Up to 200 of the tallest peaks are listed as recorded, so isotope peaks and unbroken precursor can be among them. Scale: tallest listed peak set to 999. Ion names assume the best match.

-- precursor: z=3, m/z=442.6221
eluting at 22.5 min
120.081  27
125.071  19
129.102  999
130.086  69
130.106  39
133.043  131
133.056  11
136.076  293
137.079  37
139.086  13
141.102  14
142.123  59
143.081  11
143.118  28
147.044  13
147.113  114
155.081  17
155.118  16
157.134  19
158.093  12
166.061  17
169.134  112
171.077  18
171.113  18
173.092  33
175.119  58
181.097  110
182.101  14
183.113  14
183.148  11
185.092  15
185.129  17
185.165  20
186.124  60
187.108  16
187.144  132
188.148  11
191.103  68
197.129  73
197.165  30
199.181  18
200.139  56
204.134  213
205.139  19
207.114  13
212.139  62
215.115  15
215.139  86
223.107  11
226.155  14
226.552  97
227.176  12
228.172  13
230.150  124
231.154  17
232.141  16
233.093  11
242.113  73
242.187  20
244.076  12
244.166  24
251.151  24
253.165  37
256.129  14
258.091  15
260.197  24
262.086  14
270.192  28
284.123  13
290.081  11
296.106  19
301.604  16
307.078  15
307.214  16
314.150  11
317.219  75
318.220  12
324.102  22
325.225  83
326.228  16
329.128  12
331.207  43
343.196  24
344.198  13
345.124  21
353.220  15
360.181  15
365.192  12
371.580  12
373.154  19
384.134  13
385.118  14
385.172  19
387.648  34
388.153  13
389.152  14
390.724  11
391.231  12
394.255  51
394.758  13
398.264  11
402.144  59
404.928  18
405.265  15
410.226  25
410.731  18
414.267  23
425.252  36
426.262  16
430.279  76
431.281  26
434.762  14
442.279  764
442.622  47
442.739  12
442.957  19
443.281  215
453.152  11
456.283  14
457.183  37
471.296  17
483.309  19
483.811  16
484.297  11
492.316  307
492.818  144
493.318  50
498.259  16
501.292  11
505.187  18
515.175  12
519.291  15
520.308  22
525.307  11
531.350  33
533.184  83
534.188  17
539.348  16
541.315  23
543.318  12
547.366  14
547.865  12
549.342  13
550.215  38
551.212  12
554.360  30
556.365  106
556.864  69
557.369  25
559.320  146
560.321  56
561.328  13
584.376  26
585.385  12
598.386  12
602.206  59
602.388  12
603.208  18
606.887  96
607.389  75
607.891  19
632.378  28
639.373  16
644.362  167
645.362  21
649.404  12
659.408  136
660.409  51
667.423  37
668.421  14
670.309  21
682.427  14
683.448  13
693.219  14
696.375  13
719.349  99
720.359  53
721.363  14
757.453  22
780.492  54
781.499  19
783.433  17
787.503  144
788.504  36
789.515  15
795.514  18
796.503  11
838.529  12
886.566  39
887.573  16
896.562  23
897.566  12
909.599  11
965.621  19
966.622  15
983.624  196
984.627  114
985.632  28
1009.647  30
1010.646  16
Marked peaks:
- y1, 147.113
- y2, 204.134
- y3, 317.219
- y5, 531.350
- y6, 602.388
- y7, 659.408
- y8, 787.503
- y8++, 394.255
- y9, 886.566
- y10, 983.624
- y10++, 492.316
- y11++, 556.365
- y12++, 606.887
- y12+++, 404.928
- b2, 215.139
- b8, 795.514
- b9, 896.562
- b10, 1009.647
- y1-H2O, 129.102
- y1-NH3, 130.086
- y2-H2O, 186.124
- y2-NH3, 187.108
- y6-H2O, 584.376
- y10-H2O, 965.621
- y10-H2O++, 483.309
- b2-H2O, 197.129
- b3-H2O, 325.225
- a2, 187.144
- p+++, 442.622
- int(GATL), 343.196
- y1-H2O isotope, 130.106
- a2 isotope, 188.148
- y2 isotope, 205.139
- y3 isotope, 318.220
- b3-H2O isotope, 326.228
- y8++ isotope, 394.758
- y12+++ isotope, 405.265
- p+++ isotope, 442.957
- y10-H2O++ isotope, 483.811
- y10++ isotope, 492.818
- y10++ 2nd isotope, 493.318
- y11++ isotope, 556.864
- y11++ 2nd isotope, 557.369
- y12++ isotope, 607.389
- y12++ 2nd isotope, 607.891
- y7 isotope, 660.409
- y8 isotope, 788.504
- y9 isotope, 887.573
- b9 isotope, 897.566
- y10-H2O isotope, 966.622
- y10 isotope, 984.627
- y10 2nd isotope, 985.632
- b10 isotope, 1010.646
Top candidate: ITKPVKGATLIGK
Confidence: high
Mass error: +0.2 ppm
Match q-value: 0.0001
Taxon: Fervidobacterium pennivorans
Observed mass: 1324.844 Da
Order taken from the database: none
Probably co-isolated: YC[Carbamidomethyl]EVVGR, 2+, precursor 441.71. Ions: y1 175.119, y2 232.141, b2 324.102, y3 331.207, y4 430.279, y5 559.320, y6 719.349

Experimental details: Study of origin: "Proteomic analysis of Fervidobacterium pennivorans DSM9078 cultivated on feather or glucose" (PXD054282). Species: Fervidobacterium pennivorans DSM 9078. Conditions of this sample: strain: DSM 9078; genome: CP003260. The sample was digested using trypsin. Spectra were acquired on Orbitrap Exploris 480.